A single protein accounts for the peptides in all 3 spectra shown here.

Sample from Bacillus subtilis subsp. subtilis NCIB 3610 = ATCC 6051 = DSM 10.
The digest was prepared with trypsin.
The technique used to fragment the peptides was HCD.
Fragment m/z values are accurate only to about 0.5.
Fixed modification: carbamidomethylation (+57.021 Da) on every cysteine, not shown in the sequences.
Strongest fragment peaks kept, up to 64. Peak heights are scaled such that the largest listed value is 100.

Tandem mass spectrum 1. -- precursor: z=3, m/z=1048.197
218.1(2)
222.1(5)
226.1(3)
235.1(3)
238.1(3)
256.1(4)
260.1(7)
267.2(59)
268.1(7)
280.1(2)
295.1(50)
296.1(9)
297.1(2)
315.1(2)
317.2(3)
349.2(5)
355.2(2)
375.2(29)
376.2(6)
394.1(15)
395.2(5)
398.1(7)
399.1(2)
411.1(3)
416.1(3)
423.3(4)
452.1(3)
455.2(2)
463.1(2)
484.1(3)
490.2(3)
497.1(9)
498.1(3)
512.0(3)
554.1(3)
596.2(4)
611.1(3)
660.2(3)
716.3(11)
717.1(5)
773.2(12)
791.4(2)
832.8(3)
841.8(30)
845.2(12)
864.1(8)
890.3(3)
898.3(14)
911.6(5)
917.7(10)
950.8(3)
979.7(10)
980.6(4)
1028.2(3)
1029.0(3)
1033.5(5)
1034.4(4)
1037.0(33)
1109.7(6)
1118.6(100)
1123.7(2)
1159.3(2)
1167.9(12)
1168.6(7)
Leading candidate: MYVCGPTVYNYIHIGNARPAIVYDTVR (confidence 0.99)
Ions assigned: y3 = 375.2; y4 = 490.2; y9 = 1033.5; y13 2+ = 716.3; y14 2+ = 773.2; y15 2+ = 841.8; y16 2+ = 898.3; y17 2+ = 979.7; y18 2+ = 1037.0; y20 2+ = 1167.9; y22 3+ = 845.2; y23 3+ = 864.1; b2 = 295.1; b3 = 394.1; b4 = 554.1; b5 = 611.1; y2-H2O = 256.1; a2 = 267.2; b3 iso1 = 395.2; y9 iso1 = 1034.4

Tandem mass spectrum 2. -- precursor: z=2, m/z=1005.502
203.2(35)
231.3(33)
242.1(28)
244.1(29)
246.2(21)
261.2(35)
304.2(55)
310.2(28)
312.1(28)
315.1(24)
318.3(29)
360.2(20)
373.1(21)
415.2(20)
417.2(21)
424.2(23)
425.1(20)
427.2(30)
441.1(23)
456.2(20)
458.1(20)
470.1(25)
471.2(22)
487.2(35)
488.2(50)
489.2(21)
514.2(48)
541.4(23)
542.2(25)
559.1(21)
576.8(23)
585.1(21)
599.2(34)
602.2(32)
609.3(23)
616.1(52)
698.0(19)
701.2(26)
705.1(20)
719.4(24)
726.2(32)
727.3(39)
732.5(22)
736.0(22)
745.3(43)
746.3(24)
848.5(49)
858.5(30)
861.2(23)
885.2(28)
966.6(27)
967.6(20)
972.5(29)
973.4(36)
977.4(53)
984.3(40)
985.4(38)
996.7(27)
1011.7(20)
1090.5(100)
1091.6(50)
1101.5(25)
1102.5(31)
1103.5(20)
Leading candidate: VMENM(ox)DAIIEFVDQLVK (confidence 0.99)
Ions assigned: y2 = 246.2; y4 = 487.2; y5 = 602.2; y6 = 701.2; y7 = 848.5; y8 = 977.4; y9 = 1090.5; b2 = 231.3; b3 = 360.2; b6 = 736.0; b4-H2O = 456.2; a2 = 203.2; parent-H2O 2+ = 996.7; y9 iso1 = 1091.6

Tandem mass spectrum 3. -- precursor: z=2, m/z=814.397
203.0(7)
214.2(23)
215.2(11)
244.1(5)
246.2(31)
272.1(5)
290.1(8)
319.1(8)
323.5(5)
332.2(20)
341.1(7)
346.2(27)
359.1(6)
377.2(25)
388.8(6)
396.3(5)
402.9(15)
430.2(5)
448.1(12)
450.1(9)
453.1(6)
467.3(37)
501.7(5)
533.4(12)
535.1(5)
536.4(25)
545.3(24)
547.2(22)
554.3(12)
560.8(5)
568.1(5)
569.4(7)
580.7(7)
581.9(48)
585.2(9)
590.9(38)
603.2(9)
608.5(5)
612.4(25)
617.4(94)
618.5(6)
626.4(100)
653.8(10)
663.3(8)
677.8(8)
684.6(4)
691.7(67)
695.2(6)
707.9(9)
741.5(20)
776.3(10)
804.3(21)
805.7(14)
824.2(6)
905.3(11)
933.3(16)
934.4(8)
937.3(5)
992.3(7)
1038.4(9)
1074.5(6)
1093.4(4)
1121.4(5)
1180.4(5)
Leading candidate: GRPGWHIECSAMVK (confidence 0.99)
Ions assigned: y2 = 246.2; y3 = 377.2; y4 = 448.1; y6 = 695.2; y8 = 937.3; y9 = 1074.5; y12 2+ = 707.9; b2 = 214.2; b5 = 554.3; b7 = 804.3; b7 2+ = 402.9; b8 = 933.3; b8 2+ = 467.3; b9 = 1093.4; b9 2+ = 547.2; b10 = 1180.4; b10 2+ = 590.9; b11 2+ = 626.4; b13 2+ = 741.5; y3-H2O = 359.1; y4-H2O = 430.2; b5-H2O = 536.4; a6 = 663.3; b12 2+ or b6 = 691.7; parent-H2O 2+ = 805.7; b8 iso1 = 934.4

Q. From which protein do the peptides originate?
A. Cysteine--tRNA ligase (cysS, Q06752).

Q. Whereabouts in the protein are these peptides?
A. MYVCGPTVYNYIHIGNARPAIVYDTVR (26-52), VMENMDAIIEFVDQLVK (115-131), GRPGWHIECSAMVK (201-214).

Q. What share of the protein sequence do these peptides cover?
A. Covered: 58 of 466 residues = 12%.